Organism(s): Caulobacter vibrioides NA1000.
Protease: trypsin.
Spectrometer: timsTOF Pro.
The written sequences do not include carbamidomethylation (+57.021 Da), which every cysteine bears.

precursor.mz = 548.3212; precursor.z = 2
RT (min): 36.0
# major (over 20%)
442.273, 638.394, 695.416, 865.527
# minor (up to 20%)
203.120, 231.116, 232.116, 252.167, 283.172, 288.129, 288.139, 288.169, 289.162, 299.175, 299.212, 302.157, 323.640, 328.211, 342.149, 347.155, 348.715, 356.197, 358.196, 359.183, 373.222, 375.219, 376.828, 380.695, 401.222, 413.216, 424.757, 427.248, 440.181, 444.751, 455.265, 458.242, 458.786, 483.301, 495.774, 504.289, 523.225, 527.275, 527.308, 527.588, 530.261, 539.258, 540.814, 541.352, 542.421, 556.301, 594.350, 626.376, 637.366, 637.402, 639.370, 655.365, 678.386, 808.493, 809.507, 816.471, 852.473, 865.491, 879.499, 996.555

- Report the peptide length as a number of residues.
  It has 11 residues.

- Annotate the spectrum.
    203.12 a2
  231.12 b2
  288.14 b3
  401.22 b4
  424.76 y9-NH3 2+
  442.27 y4
  458.24 b5
  541.35 y5
  638.39 y6
  678.39 y7-NH3
  695.42 y7
  808.49 y8
  865.53 y9
  996.56 y10

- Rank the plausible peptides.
  VMGIGPVPAVR (confidence 99%)

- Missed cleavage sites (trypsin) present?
  Missed sites: 0.